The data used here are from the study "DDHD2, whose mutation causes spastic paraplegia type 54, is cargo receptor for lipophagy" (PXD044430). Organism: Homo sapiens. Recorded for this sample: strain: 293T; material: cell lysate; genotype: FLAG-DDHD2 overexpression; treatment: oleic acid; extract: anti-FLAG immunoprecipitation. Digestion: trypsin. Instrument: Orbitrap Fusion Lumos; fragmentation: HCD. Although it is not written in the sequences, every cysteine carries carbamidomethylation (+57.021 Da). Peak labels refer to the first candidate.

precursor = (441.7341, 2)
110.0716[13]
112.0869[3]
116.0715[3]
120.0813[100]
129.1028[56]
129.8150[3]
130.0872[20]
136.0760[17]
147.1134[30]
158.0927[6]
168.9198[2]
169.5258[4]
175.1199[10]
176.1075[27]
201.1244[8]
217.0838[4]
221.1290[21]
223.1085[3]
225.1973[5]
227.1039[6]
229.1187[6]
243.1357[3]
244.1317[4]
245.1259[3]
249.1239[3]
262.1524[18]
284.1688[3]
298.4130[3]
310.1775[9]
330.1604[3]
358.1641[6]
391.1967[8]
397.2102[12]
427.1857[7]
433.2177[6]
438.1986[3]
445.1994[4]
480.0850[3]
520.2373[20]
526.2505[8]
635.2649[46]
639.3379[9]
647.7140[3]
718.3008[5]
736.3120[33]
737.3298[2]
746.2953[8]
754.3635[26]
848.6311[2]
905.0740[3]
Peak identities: y1 at 147.1134 | y2 at 310.1775 | y3 at 397.2102 | y4 at 526.2505 | y5 at 639.3379 | y6 at 754.3635 | b2 at 244.1317 | y1-H2O at 129.1028 | y1-NH3 at 130.0872 | b2-NH3 at 227.1039 | precursor-NH3²⁺ at 433.2177 | int DIE at 358.1641 | immonium Y at 136.0760
Sequences that fit:
  KDIESYK (99%)
PTMs: none
Formula: C39H63N9O14
Matched intensity: 34%
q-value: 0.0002
Protein: Golgi SNAP receptor complex member 1 (GOSR1, O95249)
Position in protein: 144-150
Species: Homo sapiens
Observed mass: 881.454 Da
Apparently also in the isolation window: FTDEESR [z=2] - y1 at 175.1199 | b2 at 249.1239 | y2 at 262.1524 | y3 at 391.1967 | y4 at 520.2373 | y5 at 635.2649 | y6 at 736.3120